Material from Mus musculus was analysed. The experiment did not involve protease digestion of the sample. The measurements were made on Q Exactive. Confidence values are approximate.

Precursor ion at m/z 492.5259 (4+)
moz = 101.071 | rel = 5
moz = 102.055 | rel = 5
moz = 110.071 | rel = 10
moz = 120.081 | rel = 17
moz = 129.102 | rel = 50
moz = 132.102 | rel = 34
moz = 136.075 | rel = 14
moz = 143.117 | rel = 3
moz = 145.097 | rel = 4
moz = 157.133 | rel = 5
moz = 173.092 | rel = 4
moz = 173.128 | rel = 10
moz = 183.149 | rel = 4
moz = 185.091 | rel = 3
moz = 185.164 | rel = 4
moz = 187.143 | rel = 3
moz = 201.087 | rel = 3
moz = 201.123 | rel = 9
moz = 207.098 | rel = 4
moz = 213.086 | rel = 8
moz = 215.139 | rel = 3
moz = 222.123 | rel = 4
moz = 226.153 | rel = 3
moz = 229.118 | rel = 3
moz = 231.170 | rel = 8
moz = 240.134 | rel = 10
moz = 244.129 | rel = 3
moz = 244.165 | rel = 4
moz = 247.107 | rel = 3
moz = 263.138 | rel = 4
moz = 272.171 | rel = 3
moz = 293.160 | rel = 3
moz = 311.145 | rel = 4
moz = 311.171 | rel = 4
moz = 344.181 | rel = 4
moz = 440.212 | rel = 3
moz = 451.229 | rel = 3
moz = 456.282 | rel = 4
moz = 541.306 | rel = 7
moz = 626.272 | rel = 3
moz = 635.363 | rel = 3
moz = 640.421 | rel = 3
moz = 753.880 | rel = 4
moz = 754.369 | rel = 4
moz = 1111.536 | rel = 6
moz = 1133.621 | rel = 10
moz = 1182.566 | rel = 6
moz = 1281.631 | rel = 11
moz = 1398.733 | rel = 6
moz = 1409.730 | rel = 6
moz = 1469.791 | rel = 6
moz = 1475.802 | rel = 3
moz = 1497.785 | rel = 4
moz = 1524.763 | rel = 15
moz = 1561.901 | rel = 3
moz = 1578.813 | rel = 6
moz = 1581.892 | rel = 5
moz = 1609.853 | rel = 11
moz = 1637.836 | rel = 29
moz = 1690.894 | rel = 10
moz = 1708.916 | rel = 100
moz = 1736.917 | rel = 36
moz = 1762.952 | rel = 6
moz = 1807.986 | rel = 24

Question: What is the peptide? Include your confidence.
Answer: (-17.03)-QKAEADKNDKAVKDLVVL
Confidence: very strong

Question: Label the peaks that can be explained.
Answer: 132.102 [y1 +L], 231.170 [y2 +V], 240.134 [b2 +(-17.03)-QK], 311.171 [b3 +A], 440.212 [b4 +E], 626.272 [b6 +AD], 754.369 [b7 +K], 1111.536 [b10 +NDK], 1182.566 [b11 +A], 1281.631 [b12 +V], 1409.730 [b13 +K], 1524.763 [b14 +D], 1637.836 [b15 +L], 1736.917 [b16 +V], 222.123 [b2-H2O], 293.160 [b3-H2O], 753.880 [b14-H2O(2+)], 1609.853 [a15], 1708.916 [a16], 456.282 [internal VKDL], 101.071 [Q immonium], 102.055 [E immonium]

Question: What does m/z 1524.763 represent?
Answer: The signal at m/z 1524.763 is annotated b14: the first 14 residues (QKAEADKNDKAVKD), charge 1+.

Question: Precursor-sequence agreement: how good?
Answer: m/z (calc) = 492.5257; error = +0.5 ppm.

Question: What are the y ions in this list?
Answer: y1 and y2.